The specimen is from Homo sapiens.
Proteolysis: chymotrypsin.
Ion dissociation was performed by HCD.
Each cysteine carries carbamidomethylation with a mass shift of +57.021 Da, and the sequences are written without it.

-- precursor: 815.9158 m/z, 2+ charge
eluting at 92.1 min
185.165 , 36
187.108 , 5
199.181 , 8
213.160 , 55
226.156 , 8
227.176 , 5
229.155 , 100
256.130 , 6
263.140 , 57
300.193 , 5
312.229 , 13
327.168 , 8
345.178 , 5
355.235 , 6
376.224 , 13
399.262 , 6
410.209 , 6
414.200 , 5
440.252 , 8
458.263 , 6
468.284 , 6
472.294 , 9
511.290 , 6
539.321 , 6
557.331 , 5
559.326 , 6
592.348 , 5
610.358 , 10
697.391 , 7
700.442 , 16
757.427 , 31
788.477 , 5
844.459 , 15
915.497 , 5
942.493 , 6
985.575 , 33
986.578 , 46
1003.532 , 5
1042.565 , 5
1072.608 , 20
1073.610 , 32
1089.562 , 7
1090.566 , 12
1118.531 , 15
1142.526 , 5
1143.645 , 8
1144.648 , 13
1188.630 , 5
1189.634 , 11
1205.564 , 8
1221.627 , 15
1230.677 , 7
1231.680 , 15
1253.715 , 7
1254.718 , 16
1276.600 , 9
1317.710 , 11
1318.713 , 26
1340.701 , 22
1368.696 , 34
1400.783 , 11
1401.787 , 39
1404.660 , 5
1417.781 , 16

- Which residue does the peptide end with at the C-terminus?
  F = phenylalanine.

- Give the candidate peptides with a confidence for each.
  LIQASPRDPENFPF, probability 0.99

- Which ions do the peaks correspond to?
  199.181 = a2, 227.176 = b2, 256.130 = int(ASP), 263.140 = y2, 355.235 = b3, 410.209 = y3, 592.348 = b6-18, 610.358 = b6, 1090.566 = b10-17, 1118.531 = y9, 1205.564 = y10, 1221.627 = b11, 1276.600 = y11, 1340.701 = a12, 1368.696 = b12, 1404.660 = y12